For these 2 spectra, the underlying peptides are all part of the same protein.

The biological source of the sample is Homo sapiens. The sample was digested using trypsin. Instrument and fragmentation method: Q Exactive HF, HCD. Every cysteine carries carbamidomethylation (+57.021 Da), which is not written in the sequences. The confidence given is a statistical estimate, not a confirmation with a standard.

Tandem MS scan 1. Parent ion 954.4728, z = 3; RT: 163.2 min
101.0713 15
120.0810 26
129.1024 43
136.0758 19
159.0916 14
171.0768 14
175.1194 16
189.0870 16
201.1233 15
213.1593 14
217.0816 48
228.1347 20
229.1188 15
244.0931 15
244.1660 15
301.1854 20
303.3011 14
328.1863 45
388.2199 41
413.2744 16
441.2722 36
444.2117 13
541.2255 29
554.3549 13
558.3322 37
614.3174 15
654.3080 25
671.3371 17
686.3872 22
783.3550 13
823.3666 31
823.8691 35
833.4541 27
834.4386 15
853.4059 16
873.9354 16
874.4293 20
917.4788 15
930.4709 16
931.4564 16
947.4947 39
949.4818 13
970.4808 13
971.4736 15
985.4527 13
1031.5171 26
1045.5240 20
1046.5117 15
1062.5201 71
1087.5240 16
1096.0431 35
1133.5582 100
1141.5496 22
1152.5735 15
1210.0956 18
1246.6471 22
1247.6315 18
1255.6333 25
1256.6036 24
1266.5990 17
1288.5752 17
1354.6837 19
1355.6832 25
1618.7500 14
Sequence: TDLNNLEMAIKEDQIADNFQGISGPK (confidence 99%)
Interpreted peaks: 244.1660 [y2 +PK] | 301.1854 [y3 +G] | 388.2199 [y4 +S] | 558.3322 [y6 +GI] | 686.3872 [y7 +Q] | 833.4541 [y8 +F] | 947.4947 [y9 +N] | 1062.5201 [y10 +D] | 1133.5582 [y11 +A] | 1246.6471 [y12 +I] | 1618.7500 [y15 +EDQ] | 873.9354 [y16++ +K] | 930.4709 [y17++ +I] | 1031.5171 [y19++ +MA] | 1096.0431 [y20++ +E] | 1152.5735 [y21++ +L] | 1266.5990 [y23++ +NN] | 217.0816 [b2 +TD] | 444.2117 [b4 +LN] | 671.3371 [b6 +NL] | 129.1024 [y1-H2O] | 1087.5240 [y20-NH3++] | 541.2255 [b5-NH3] | 654.3080 [b6-NH3] | 783.3550 [b7-NH3] | 1354.6837 [b12-H2O] | 189.0870 [a2] | 201.1233 [internal IS] | 228.1347 [internal LN] | 229.1188 [internal DL] | 244.0931 [internal DQ] | 101.0713 [Q immonium] | 120.0810 [F immonium] | 874.4293 [y16++ M+1] | 1355.6832 [b12-H2O M+1]

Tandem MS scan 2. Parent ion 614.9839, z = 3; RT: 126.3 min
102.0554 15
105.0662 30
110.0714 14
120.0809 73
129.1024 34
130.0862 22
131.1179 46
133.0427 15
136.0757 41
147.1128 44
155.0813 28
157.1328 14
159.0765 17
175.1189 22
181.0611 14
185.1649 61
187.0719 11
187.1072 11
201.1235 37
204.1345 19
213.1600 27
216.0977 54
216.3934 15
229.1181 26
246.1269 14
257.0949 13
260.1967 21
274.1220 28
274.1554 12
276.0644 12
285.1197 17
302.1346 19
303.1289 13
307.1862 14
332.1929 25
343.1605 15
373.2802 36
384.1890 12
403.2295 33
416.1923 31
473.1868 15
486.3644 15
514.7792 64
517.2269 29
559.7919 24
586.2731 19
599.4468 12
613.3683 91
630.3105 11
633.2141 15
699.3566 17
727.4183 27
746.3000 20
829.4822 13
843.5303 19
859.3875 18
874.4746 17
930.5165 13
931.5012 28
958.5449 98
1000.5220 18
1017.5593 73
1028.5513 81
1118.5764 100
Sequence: SQSVDINAPGFNPLAGAGK (confidence 99%)
Interpreted peaks: 147.1128 [y1 +K] | 204.1345 [y2 +G] | 332.1929 [y4 +GA] | 403.2295 [y5 +A] | 613.3683 [y7 +PL] | 307.1862 [y7++] | 727.4183 [y8 +N] | 874.4746 [y9 +F] | 931.5012 [y10 +G] | 1028.5513 [y11 +P] | 514.7792 [y11++] | 216.0977 [b2 +SQ] | 303.1289 [b3 +S] | 517.2269 [b5 +VD] | 630.3105 [b6 +I] | 129.1024 [y1-H2O] | 130.0862 [y1-NH3] | 187.1072 [y2-NH3] | 285.1197 [b3-H2O] | 384.1890 [b4-H2O] | 302.1346 [internal SVD] | 343.1605 [internal DIN] | 416.1923 [internal PGFN] | 120.0809 [F immonium]

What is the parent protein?
Oxidation resistance protein 1 (OXR1, Q8N573).

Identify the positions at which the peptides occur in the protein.
SQSVDINAPGFNPLAGAGK (14-32), TDLNNLEMAIKEDQIADNFQGISGPK (413-438).

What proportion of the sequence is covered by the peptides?
Residues covered: 45; residues in the protein: 874; coverage: 5%.